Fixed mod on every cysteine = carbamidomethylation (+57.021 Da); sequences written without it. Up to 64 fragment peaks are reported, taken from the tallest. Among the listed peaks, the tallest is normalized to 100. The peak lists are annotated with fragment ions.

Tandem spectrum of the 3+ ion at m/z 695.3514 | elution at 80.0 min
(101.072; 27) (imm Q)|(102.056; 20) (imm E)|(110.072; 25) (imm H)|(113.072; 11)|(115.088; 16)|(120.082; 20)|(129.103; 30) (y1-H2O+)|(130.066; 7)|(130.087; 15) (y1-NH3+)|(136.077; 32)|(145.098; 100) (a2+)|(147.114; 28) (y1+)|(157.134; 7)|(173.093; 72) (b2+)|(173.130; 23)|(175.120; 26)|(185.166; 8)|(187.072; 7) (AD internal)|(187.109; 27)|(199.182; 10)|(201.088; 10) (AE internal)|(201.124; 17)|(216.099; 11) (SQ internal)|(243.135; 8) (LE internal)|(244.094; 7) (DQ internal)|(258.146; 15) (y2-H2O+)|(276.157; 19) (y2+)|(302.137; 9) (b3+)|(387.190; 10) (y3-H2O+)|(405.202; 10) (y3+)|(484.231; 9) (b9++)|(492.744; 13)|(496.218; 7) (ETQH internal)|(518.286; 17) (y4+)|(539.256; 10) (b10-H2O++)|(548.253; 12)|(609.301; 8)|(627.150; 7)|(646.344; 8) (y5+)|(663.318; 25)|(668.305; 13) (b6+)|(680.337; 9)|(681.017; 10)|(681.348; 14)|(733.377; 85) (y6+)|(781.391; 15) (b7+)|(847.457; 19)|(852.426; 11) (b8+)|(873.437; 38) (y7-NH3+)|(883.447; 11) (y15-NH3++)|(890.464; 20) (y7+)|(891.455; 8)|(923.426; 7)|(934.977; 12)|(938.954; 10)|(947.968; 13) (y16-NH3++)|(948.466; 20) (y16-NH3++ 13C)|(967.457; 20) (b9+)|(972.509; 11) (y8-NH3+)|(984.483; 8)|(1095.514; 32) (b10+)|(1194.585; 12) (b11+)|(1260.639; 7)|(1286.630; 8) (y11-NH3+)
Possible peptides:
- TAETQHIADQVR[Deamidated]SQLEEK - high
Calculated monoisotopic mass: 2083.0182 Da
Explained intensity: 68%
Organism: Homo sapiens
Neutral mass: 2083.032 Da
Order taken from the database: T1-A2, T4-H6

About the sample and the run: Taxon: Homo sapiens. Swab saliva lysed in SDC buffer, digested with trypsin/LysC, cleaned on SDB-RPS StageTips; optional basic reversed-phase fractionation into 8 fractions; 100-min gradient, EASY-nLC 1000, Q Exactive HF. Sample conditions: material: saliva; clinical group: healthy; fraction: 8. Fragmented by HCD.